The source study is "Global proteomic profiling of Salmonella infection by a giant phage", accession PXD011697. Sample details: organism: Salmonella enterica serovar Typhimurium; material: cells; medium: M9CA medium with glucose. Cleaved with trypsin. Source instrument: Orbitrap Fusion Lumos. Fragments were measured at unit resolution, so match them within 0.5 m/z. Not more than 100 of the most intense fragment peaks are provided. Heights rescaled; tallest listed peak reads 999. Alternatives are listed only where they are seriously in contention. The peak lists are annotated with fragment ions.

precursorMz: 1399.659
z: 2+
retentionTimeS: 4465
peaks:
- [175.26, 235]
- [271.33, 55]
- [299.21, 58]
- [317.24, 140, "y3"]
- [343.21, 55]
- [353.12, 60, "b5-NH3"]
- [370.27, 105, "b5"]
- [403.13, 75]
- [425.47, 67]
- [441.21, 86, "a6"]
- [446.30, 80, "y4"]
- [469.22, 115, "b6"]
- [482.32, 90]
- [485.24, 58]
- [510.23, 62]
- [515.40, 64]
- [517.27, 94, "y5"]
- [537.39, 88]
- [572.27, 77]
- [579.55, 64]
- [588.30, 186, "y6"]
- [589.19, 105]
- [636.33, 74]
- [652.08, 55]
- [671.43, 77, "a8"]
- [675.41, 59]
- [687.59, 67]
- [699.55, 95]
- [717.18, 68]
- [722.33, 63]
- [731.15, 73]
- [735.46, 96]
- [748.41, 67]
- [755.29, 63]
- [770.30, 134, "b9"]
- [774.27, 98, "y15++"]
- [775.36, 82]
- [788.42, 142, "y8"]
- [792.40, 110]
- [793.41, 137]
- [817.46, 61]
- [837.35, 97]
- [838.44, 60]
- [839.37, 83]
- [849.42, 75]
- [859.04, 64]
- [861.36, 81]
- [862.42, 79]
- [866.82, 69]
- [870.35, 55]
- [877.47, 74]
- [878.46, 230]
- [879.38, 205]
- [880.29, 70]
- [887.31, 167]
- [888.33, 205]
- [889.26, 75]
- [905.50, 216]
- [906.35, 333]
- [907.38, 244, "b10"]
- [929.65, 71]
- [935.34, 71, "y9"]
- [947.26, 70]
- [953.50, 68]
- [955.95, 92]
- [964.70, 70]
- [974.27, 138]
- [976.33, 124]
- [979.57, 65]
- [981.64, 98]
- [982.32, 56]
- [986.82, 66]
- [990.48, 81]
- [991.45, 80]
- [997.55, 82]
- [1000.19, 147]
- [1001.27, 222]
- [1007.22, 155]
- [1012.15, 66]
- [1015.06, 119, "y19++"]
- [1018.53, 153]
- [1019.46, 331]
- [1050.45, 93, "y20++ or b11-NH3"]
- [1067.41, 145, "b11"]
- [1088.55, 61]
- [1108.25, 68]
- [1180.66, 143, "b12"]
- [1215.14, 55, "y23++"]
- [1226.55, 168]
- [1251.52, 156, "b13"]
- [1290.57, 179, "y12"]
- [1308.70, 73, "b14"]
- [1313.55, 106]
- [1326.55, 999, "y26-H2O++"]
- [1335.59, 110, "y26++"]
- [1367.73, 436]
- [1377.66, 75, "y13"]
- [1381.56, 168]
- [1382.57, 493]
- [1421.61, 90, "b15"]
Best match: AGGLAVDDAHC[Carbamidomethyl]LAGLSPEEM[Oxidation]TVAAEAAR, 99%
PTMs: carbamidomethylation on C11 and oxidation on M20; Molecular formula: C115H188N34O43S2; Theoretical neutral mass: 2797.3011 Da; Explained intensity: 32%; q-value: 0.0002; Observed mass: 2797.303 Da; Stretches of unproven order: A1-G2, G3-A5, D7-A9, P17-E19, T21-V22, A26-R28